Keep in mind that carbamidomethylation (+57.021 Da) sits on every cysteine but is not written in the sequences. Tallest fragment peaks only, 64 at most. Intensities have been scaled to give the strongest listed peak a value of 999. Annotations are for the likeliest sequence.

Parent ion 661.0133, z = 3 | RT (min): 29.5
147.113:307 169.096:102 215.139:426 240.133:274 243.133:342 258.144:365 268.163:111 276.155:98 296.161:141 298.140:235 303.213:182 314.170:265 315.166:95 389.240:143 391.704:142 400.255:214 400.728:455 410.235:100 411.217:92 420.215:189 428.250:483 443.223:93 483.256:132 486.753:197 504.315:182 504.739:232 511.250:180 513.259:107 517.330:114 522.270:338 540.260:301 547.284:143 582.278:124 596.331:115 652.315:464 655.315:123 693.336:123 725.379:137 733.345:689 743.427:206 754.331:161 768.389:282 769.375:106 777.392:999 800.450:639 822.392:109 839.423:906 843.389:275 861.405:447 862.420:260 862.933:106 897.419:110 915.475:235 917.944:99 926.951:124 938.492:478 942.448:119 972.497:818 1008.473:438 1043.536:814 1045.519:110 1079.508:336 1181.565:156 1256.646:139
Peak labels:
- 147.113: y1
- 169.096: internal PA
- 240.133: b2-H2O
- 258.144: b2
- 268.163: internal GIP
- 276.155: y2
- 298.140: b3-NH3
- 315.166: b3
- 389.240: y3
- 391.704: b8++
- 400.255: a4
- 400.728: y7++
- 410.235: b4-H2O
- 420.215: b9++
- 428.250: b4
- 486.753: y9++
- 511.250: internal PAEGGV
- 517.330: y4
- 522.270: y10++
- 725.379: b7
- 743.427: y6
- 768.389: y16-H2O++
- 777.392: y16++
- 800.450: y7
- 822.392: b9-NH3
- 839.423: b9
- 915.475: y8
- 938.492: b10
- 972.497: y9
- 1043.536: y10
- 1256.646: y13
Rank 1: KEGIPAEGGVAGDGPEKIEK 0.99
Modifications: none; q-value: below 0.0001; Organism: Nasonia vitripennis; Order not shown by the fragments: K1-E2, P5-E7, P15-E16
Likely interfering peptide: ELAFQADEDRK/2 at m/z 661.32, with b2 243.133, y2 303.213, b3 314.170, y4 547.284, y6 733.345, y7 861.405, y8 1008.473, y9 1079.508

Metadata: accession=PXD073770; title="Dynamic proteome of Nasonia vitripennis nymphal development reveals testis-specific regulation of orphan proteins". This one is from Nasonia vitripennis. The sample was digested using trypsin. The instrument in this experiment was Q Exactive HF.